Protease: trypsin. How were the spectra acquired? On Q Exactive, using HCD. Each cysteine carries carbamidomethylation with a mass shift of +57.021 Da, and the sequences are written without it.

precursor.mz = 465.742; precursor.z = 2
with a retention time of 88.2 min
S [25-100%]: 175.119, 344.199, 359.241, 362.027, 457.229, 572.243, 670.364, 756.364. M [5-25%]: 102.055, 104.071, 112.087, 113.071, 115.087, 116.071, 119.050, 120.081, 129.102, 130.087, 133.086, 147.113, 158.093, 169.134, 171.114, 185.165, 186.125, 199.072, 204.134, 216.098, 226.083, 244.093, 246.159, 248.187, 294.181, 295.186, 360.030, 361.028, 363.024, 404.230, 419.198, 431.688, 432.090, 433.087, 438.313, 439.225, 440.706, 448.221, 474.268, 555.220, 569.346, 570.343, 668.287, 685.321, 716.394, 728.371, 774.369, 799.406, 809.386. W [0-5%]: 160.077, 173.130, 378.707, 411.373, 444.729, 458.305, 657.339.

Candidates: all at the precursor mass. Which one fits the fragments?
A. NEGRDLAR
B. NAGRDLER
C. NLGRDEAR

Answer: A (NEGRDLAR). Totals of matched b and y ions: 9 for A, 2 for B and 4 for C.

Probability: 95%
Identified fragments: imm E at 102.055; imm R-17 at 112.087; y1-17 at 158.093; y1 at 175.119; a2 at 216.098; b2-18 at 226.083; b2 at 244.093; y2 at 246.159; y6^2+ at 344.199; y3 at 359.241; precursor-17^2+ at 457.229; y4 at 474.268; b5-17 at 555.220; b5 at 572.243; y6-17 at 670.364; b6 at 685.321; a7 at 728.371; b7 at 756.364; y7-17 at 799.406